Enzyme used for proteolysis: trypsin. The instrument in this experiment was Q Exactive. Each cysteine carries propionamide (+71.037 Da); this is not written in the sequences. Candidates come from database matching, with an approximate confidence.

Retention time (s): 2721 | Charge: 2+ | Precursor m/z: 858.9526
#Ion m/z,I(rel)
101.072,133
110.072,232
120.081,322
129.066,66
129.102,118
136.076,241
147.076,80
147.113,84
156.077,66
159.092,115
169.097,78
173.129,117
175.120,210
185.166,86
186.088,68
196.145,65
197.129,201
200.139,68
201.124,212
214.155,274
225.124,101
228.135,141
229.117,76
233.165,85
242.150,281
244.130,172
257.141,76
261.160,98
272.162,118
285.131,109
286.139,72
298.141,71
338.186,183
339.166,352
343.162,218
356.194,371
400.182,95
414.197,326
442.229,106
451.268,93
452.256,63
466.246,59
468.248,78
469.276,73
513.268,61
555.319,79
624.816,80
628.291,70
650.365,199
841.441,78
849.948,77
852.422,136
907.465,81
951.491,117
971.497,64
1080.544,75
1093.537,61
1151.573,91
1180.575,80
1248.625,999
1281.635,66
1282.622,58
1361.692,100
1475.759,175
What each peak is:
- y1, 175.120
- y3, 466.246
- y5, 650.365
- y7, 852.422
- y8, 951.491
- y9, 1080.544
- y10, 1151.573
- y11, 1248.625
- y11 2+, 624.816
- y13, 1475.759
- b2, 242.150
- b3, 356.194
- b4, 469.276
- b2-NH3, 225.124
- b3-H2O, 338.186
- b3-NH3, 339.166
- b4-H2O, 451.268
- b4-NH3, 452.256
- a1, 101.072
- a2, 214.155
- parent-H2O 2+, 849.948
- PA internal, 169.097
- IN-CO internal, 200.139
- EV-CO internal, 201.124
- IN internal, 228.135
- EV internal, 229.117
- PAE internal, 298.141
- immonium Y, 136.076
Proposed peptides:
1) QINLPAEVSDAIYQR | 99%
Mods: none
Monoisotopic mass: 1715.8842 Da
Error: +3.7 ppm
Share of listed intensity explained: 56%
Backbone bonds with an ion: 10 of 14